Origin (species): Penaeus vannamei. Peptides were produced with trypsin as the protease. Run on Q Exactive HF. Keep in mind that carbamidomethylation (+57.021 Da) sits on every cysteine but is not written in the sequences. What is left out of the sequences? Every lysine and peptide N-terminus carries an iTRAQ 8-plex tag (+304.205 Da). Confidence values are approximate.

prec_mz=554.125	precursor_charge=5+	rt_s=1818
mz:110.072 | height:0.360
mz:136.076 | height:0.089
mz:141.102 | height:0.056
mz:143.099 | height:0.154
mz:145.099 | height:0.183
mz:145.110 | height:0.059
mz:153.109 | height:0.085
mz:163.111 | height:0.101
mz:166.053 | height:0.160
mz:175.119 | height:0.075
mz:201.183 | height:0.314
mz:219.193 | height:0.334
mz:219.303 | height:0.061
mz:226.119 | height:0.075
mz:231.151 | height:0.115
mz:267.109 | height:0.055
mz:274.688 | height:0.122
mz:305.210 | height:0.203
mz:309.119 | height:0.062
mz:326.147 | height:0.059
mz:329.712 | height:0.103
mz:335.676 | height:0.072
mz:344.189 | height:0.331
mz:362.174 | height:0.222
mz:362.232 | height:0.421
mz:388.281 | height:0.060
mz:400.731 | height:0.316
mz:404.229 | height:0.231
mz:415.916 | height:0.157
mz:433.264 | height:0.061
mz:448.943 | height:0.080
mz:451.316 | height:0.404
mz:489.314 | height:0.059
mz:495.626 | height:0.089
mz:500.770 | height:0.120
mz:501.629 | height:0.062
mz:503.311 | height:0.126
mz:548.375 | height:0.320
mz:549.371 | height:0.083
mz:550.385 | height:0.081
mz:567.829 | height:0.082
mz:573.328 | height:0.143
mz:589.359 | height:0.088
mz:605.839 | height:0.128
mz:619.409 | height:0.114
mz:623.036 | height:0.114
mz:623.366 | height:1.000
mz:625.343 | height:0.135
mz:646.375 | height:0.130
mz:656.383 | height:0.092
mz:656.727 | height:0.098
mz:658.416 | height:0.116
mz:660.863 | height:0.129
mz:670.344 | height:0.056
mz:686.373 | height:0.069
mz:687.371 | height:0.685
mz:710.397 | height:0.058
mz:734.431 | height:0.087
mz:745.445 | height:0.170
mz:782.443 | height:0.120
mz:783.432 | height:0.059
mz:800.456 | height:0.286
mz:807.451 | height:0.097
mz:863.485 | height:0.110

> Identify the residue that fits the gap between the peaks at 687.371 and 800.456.
The distance between the peaks is 113.085, which fits the residue mass of leucine or isoleucine (L/I), 113.084.

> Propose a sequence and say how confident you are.
1) GPNNLVPQKPLHEDAPK	0.99

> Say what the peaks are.
m/z 451.316: y1 +K
m/z 548.375: y2 +P
m/z 274.688: y2++
m/z 619.409: y3 +A
m/z 734.431: y4 +D
m/z 863.485: y5 +E
m/z 500.770: y6++ +H
m/z 605.839: y8++ +PL
m/z 404.229: y8+++
m/z 623.366: y11+++ +PQK
m/z 656.383: y12+++ +V
m/z 362.232: b1 +G
m/z 573.328: b3 +PN
m/z 687.371: b4 +N
m/z 800.456: b5 +L
m/z 670.344: b4-NH3
m/z 782.443: b5-H2O
m/z 783.432: b5-NH3
m/z 226.119: PQ internal
m/z 267.109: HE internal
m/z 326.147: PNN internal
m/z 658.416: PQK internal
m/z 110.072: H immonium
m/z 305.210: cleaved tag